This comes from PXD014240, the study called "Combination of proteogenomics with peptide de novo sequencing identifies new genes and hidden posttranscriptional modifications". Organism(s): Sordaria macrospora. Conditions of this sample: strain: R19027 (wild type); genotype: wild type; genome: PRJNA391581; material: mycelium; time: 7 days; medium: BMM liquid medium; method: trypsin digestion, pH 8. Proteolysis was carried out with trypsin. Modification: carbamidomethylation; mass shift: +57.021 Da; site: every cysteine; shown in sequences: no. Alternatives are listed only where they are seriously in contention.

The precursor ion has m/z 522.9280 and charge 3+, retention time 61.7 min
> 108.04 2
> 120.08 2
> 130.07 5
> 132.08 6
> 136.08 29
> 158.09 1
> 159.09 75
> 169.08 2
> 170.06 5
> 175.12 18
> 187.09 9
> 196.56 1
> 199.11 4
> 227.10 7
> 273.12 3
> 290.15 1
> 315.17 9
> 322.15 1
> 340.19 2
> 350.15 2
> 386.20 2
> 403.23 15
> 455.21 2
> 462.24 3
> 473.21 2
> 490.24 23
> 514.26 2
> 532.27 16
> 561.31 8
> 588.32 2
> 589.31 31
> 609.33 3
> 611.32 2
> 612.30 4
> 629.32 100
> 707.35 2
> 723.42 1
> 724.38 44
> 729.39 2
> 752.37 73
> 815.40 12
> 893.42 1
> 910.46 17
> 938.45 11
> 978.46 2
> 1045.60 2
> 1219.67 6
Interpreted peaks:
ion	m/z
y(1)	175.12
y(2)	290.15
y(3)	403.23
y(4)	532.27
y(5)	629.32
y(5)(2+)	315.17
y(6)	815.40
y(7)	978.46
b(4)	490.24
b(5)	589.31
b(6)	752.37
b(7)	938.45
y(1)-NH3	158.09
y(2)-NH3	273.12
y(3)-NH3	386.20
y(4)-H2O	514.26
y(5)-H2O	611.32
y(5)-NH3	612.30
b(4)-NH3	473.21
a(4)	462.24
a(5)	561.31
a(6)	724.38
a(7)	910.46
int(PE-CO)	199.11
int(PE)	227.10
int(YW-CO)	322.15
int(PEL)	340.19
int(YW)	350.15
int(PELD)	455.21
F immonium	120.08
Y immonium	136.08
W immonium	159.09
Matches:
1. RGFEVYWPELDR	99%
Elemental formula: C73H103N19O20
Precursor error: -0.3 ppm
Backbone bonds with an ion: 8 of 11
Source protein: Ankyrin repeat protein (SMACR_04900, A0A8S8ZRJ0)
Residues: 292-303
Neutral mass: 1565.762 Da
Residues the ladder does not order: R1-E4